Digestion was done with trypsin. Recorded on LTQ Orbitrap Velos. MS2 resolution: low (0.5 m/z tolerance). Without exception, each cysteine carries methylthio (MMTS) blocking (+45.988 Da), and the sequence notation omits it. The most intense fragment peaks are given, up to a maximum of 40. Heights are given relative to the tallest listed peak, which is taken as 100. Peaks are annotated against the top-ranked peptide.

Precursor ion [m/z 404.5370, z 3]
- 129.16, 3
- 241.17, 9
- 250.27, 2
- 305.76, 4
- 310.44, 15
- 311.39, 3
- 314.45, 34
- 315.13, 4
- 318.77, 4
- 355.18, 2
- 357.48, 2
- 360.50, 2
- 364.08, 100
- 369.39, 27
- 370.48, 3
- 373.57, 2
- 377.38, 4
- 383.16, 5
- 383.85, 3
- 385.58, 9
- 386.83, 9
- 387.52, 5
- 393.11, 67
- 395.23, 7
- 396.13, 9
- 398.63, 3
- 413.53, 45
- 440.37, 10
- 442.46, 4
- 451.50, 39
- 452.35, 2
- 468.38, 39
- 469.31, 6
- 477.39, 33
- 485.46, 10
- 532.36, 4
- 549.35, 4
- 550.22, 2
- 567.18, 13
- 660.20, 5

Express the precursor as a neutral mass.
M = (m/z − 1.00728) × 3 = 1210.589 Da.

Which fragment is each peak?
314.45 is y5(2+) | 364.08 is y6(2+) | 369.39 is b3-18 | 385.58 is y3 | 387.52 is b3 | 413.53 is y7(2+) | 468.38 is b4-18 or y8-18(2+) | 477.39 is y8(2+)

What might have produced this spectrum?
EEQVVQNHTK (0.99)